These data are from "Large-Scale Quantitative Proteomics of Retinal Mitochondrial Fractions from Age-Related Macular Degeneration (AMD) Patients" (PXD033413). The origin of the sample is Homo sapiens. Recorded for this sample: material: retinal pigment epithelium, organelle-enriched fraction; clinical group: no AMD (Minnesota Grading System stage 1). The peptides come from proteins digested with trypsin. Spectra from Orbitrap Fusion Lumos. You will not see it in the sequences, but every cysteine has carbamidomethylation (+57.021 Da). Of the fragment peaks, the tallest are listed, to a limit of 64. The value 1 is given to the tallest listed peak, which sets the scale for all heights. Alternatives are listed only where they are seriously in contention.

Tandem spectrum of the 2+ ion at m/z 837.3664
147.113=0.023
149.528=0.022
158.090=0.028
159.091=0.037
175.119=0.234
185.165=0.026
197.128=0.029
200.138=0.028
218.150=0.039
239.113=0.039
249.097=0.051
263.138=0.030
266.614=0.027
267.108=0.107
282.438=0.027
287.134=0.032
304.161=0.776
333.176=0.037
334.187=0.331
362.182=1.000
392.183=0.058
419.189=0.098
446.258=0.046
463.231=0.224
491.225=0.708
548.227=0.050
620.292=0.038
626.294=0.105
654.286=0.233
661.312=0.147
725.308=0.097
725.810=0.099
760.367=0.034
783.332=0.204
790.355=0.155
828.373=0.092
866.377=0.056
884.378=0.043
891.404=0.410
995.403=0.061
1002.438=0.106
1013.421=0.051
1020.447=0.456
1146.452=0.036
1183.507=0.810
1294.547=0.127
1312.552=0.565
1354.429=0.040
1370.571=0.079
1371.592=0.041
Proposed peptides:
#1 [-17.0265]-QLHEYETELEDER, probability 99%
Chemical formula: C71H104N18O29; Monoisotopic mass: 1672.7217 Da; Error: -2.0 ppm; Protein: Myosin-11 (MYH11, P35749); Protein positions: 1597-1609; Taxon: Homo sapiens; Neutral mass: 1672.718 Da; Order not shown by the fragments: Q1-L2
Annotated peaks:
m/z 158.090: y(1)-17
m/z 175.119: y(1)
m/z 197.128: a(2)
m/z 239.113: int HE-28
m/z 249.097: int HE-18
m/z 267.108: int HE
m/z 287.134: y(2)-17
m/z 304.161: y(2)
m/z 334.187: a(3)
m/z 362.182: b(3)
m/z 419.189: y(3)
m/z 463.231: a(4)
m/z 491.225: b(4)
m/z 548.227: y(4)
m/z 626.294: a(5)
m/z 654.286: b(5)
m/z 661.312: y(5)
m/z 725.308: y(11)^2+
m/z 725.810: y(11)^2+ isotope
m/z 783.332: b(6)
m/z 790.355: y(6)
m/z 884.378: b(7)
m/z 891.404: y(7)
m/z 995.403: b(8)-18
m/z 1002.438: y(8)-18
m/z 1013.421: b(8)
m/z 1020.447: y(8)
m/z 1183.507: y(9)
m/z 1294.547: y(10)-18
m/z 1312.552: y(10)
m/z 1370.571: b(11)